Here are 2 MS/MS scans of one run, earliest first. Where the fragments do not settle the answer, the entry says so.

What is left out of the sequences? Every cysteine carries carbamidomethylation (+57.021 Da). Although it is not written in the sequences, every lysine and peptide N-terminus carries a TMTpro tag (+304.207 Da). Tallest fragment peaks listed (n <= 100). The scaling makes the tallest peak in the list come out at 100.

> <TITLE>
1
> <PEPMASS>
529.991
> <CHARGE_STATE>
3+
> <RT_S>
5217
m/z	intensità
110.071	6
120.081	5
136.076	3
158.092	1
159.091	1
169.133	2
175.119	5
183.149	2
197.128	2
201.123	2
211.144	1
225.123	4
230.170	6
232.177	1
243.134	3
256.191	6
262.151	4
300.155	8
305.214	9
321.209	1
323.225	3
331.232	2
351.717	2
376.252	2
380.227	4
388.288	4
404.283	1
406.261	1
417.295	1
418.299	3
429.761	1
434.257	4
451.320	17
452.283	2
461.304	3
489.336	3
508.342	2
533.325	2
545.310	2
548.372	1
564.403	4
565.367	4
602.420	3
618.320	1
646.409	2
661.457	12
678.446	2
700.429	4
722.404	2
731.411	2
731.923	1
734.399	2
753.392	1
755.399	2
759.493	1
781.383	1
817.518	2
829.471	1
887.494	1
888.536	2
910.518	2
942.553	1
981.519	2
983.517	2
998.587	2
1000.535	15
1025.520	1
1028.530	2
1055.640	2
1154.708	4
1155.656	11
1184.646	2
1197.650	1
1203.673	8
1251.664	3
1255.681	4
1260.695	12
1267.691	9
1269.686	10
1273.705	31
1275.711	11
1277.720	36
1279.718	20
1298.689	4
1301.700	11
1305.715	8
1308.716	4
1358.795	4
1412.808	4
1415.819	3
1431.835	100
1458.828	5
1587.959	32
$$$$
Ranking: {"EVLLEVQK plus a sodium ion in place of a proton (+21.982 Da), site not determined": "40%", "another sequence or form": "60%"}
Observed mass: 1586.951 Da
Annotated peaks:
305.214: intact tag
406.261: a1
434.257: b1
451.320: y1
533.325: b2
646.409: b3
678.446: y3
759.493: b4
829.471: y4
910.518: b5
942.553: y5
1055.640: y6
1154.708: y7
1587.959: prec

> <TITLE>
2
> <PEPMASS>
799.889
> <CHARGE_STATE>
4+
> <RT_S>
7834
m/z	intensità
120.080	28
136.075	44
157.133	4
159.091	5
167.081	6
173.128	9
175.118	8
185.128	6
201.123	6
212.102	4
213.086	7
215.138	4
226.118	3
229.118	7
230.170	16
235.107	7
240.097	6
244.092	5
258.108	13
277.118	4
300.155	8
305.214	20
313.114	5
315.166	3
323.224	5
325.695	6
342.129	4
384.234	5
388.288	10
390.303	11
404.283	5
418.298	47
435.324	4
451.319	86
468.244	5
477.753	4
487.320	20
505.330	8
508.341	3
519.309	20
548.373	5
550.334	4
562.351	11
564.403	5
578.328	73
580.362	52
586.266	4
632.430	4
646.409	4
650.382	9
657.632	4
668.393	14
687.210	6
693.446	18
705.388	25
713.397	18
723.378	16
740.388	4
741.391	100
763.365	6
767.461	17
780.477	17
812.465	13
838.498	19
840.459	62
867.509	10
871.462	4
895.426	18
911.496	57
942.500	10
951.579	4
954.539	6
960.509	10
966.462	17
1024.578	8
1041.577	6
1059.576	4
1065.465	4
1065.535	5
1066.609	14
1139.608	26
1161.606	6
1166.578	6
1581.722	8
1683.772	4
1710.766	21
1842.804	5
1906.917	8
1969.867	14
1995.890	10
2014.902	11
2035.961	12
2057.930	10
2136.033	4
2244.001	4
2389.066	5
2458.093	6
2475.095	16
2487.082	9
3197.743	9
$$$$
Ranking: {"LCYVALDFEQEMATAASSSSLEK, carrying a calcium ion in place of two protons (+37.947 Da) at an undetermined site": "90%"}
Observed mass: 3195.527 Da
Annotated peaks:
120.080: F immonium
136.075: Y immonium
157.133: internal AL-CO
173.128: internal SL-CO
185.128: internal AL
201.123: internal SL
229.118: internal LD
240.097: internal QE-H2O
258.108: internal QE
300.155: internal ALD
305.214: intact tag
315.166: internal ATAA
390.303: a1
418.298: b1
451.319: y1
550.334: a2
562.351: y2-H2O
578.328: b2
580.362: y2
693.446: y3
713.397: a3
723.378: b3-H2O
741.391: b3
780.477: y4
812.465: a4
840.459: b4
867.509: y5
911.496: b5
954.539: y6
1024.578: b6
1041.577: y7
1139.608: b7
1581.722: b10
1710.766: b11
1995.890: b14-H2O
2057.930: y16
2487.082: b20-NH3

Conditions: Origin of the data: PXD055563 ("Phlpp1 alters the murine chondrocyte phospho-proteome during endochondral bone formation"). Species: Mus musculus. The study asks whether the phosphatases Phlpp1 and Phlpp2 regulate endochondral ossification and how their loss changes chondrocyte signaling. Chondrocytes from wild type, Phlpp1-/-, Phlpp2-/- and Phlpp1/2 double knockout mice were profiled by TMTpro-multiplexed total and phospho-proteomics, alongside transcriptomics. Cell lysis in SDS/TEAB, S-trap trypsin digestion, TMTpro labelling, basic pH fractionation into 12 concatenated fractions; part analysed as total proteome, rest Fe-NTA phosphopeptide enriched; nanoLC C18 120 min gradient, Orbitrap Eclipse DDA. Proteolysis: trypsin.